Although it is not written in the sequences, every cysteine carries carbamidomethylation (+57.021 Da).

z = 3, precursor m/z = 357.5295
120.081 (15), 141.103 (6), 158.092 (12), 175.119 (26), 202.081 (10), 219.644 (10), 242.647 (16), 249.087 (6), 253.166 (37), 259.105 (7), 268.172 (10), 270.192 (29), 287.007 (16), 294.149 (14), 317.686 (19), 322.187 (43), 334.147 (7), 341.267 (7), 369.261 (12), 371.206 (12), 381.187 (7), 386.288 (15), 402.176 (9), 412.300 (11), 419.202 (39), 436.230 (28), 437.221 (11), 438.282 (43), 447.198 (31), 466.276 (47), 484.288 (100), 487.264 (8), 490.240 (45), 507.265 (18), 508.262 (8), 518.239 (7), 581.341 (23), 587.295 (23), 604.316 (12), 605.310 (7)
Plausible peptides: {"LRVDPAN(-nh3)FR": "fair, 75%"}
Neutral mass: 1069.567 Da
Fragment assignments: 484.288 (b4); 466.276 (b4-18); 490.240 (y4); 322.187 (y2); 419.202 (y3); 253.166 (b2-17); 270.192 (b2); 175.119 (y1); 581.341 (b5); 587.295 (y5); 317.686 (b6-18^2); 242.647 (b4^2); 120.081 (F immonium); 294.149 (y5^2); 369.261 (b3); 371.206 (internal RVD); 158.092 (y1-17); 402.176 (y3-17); 341.267 (a3)

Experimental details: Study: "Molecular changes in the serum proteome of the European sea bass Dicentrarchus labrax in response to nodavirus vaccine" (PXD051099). Sample source (organism): Dicentrarchus labrax. The sample: material: blood serum. For digestion, trypsin was used. Measured on Orbitrap Exploris 480.